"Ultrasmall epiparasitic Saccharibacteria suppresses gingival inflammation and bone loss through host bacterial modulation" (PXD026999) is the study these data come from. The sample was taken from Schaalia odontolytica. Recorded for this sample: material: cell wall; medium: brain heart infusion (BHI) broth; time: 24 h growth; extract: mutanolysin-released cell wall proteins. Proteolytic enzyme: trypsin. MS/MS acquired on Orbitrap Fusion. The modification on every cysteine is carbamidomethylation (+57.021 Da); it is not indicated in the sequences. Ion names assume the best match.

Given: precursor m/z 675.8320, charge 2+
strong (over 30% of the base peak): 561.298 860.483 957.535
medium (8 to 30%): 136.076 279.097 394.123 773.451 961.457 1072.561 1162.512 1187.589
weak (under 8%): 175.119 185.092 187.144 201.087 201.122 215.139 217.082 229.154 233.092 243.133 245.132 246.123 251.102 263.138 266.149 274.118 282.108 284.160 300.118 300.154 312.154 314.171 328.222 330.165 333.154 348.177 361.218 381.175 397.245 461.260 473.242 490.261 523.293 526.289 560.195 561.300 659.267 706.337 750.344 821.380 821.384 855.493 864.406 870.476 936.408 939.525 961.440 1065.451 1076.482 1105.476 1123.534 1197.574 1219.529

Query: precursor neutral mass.
1349.649 Da, found by subtracting 1.00728 from the m/z and multiplying the difference by 2.

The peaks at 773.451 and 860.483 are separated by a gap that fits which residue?
Gap 87.032: serine (S), residue mass 87.032.

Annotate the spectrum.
{"175.119": "y1", "361.218": "y3", "490.261": "y4", "561.300": "y5", "773.451": "y7", "860.483": "y8", "957.535": "y9", "1072.561": "y10", "1187.589": "y11", "279.097": "b2", "394.123": "b3", "939.525": "y9-18", "560.195": "b5-18", "659.267": "b6-18", "251.102": "a2", "185.092": "internal PS", "201.087": "internal AE", "266.149": "internal PSV-18", "282.108": "internal DPS-18", "284.160": "internal PSV", "300.118": "internal DPS", "300.154": "internal AEV", "314.171": "internal IAE", "397.245": "internal PSVI", "136.076": "Y immonium"}

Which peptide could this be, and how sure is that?
YDDPSVIAEVSR (high)

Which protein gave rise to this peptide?
Pyridoxal 5'-phosphate synthase subunit PdxS (pdxS, A0A6N2TR99), residues 264 to 275.